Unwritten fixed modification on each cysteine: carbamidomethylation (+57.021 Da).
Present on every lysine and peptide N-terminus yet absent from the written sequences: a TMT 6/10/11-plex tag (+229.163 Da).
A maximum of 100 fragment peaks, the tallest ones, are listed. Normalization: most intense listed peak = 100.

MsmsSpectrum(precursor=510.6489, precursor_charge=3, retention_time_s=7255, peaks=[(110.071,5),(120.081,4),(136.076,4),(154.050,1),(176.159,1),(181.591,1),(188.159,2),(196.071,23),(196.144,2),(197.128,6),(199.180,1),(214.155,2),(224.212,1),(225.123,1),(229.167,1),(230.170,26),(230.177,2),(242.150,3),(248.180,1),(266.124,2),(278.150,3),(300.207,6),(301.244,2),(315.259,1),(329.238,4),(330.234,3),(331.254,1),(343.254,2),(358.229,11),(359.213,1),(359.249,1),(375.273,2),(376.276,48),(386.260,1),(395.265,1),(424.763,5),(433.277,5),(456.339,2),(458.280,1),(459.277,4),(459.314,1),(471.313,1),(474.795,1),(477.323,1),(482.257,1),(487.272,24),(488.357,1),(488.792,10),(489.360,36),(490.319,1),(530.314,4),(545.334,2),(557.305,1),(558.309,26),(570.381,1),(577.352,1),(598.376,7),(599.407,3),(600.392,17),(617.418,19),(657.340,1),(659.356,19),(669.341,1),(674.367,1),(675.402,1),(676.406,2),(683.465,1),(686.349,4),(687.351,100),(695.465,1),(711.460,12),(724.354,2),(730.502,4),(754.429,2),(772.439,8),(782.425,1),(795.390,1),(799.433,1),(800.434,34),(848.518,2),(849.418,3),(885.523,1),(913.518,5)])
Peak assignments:
214.155	internal LQ-CO
230.170	whole tag
242.150	internal LQ
330.234	a1
358.229	b1
359.249	y1-NH3
376.276	y1
459.277	a2
487.272	b2
489.360	y2
530.314	a3
558.309	b3
599.407	y3-H2O
600.392	y3-NH3
617.418	y3
659.356	a4
669.341	b4-H2O
687.351	b4
730.502	y4
772.439	a5
782.425	b5-H2O
800.434	b5
885.523	a6
913.518	b6
ID: QEAELLQLK 0.99
Modifications: only the fixed ones; Monoisotopic mass: 1528.9230 Da; Mass error: +1.2 ppm; Intensity explained: 71%; Neutral mass: 1528.925 Da

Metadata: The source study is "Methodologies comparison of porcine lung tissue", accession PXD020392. Organism(s): Sus scrofa domesticus. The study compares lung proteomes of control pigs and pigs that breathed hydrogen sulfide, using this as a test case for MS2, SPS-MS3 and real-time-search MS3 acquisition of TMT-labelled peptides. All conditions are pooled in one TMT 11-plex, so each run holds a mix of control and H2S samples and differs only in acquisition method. Lung proteins extracted by boiling in SDS/NP-40 lysis buffer, BCA and in-gel quantitation, TMT 11-plex labelling, peptide fractionation, Orbitrap LC-MS with MS2, SPS-MS3 or RTS-MS3 acquisition. Experimental condition: material: lung tissue; tmt mix: control and hydrogen sulfide inhalation lung samples; fraction: fraction 4. Peptides were generated by digestion with trypsin. The measurements used Orbitrap Fusion Lumos as the mass spectrometer and HCD for fragmentation.